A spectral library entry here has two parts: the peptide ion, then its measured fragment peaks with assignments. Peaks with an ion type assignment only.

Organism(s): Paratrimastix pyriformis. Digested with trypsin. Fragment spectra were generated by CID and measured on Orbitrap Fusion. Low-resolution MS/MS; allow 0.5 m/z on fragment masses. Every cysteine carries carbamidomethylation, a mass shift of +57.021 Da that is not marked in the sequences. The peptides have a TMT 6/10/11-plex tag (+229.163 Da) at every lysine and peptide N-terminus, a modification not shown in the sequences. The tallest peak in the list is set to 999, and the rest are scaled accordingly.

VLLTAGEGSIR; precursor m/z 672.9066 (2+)
271.23 28 y2-NH3
288.36 23 y2
301.36 211 a1
329.30 465 b1
432.28 548 y4
433.39 29 y4 isotope
442.34 500 b2
527.49 42 a3
555.37 398 b3
556.44 21 b3 isotope
561.24 23 y5
601.28 27 y6-NH3
618.30 155 y6
619.45 13 y6 isotope
628.56 34 a4
638.43 65 b4-H2O
656.45 255 b4
663.88 435 prec-H2O 2+
689.40 206 y7
709.47 93 b5-H2O
727.47 221 b5
772.40 30 y8-H2O
784.47 146 b6
790.50 593 y8
903.63 518 y9
913.60 534 b7
970.71 81 b8
998.63 28 y10-H2O
1016.82 999 y10
1039.67 88 b9-H2O
1057.67 180 b9
1058.59 19 b9 isotope
1170.84 67 b10
1171.99 17 b10 isotope
Confidence: high, 99%